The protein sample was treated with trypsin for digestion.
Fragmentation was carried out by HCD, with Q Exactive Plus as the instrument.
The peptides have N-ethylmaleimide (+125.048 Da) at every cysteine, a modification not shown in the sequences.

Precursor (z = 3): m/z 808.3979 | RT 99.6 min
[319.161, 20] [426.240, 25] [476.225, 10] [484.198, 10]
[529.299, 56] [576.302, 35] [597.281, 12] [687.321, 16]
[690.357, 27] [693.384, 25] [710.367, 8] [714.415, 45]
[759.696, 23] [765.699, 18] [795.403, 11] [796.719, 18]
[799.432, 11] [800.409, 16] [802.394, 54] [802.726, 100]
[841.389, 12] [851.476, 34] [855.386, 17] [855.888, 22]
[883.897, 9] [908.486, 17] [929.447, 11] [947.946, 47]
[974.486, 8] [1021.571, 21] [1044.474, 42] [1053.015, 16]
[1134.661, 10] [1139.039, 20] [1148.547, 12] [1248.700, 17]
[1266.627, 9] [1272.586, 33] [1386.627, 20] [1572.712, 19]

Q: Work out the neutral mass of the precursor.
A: The expression (m/z − 1.00728) × 3 evaluates to 2422.172 Da.

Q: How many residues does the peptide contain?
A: Number of residues: 21.

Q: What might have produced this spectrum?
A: GRDFPNIEDLDNWHGKPLGDK (confidence 0.99)

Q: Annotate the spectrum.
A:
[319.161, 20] [y3] [426.240, 25] [y8++] [476.225, 10] [b4] [484.198, 10] [none]
[529.299, 56] [y5] [576.302, 35] [y10++] [597.281, 12] [none] [687.321, 16] [b6]
[690.357, 27] [y12++] [693.384, 25] [none] [710.367, 8] [none] [714.415, 45] [y7]
[759.696, 23] [none] [765.699, 18] [none] [795.403, 11] [none] [796.719, 18] [none]
[799.432, 11] [none] [800.409, 16] [b7] [802.394, 54] [parent-H2O+++] [802.726, 100] [parent-NH3+++]
[841.389, 12] [none] [851.476, 34] [y8] [855.386, 17] [b14++] [855.888, 22] [b14++ M+1]
[883.897, 9] [b15++] [908.486, 17] [none] [929.447, 11] [b8] [947.946, 47] [b16++]
[974.486, 8] [y17++] [1021.571, 21] [none] [1044.474, 42] [b9] [1053.015, 16] [b18++]
[1134.661, 10] [none] [1139.039, 20] [b20++] [1148.547, 12] [none] [1248.700, 17] [none]
[1266.627, 9] [y11] [1272.586, 33] [b11] [1386.627, 20] [b12] [1572.712, 19] [b13]

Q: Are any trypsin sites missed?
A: 1; cleavage was missed after R2.

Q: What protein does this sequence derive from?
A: transketolase (Tkt, Q9VHN7), residues 247 to 267.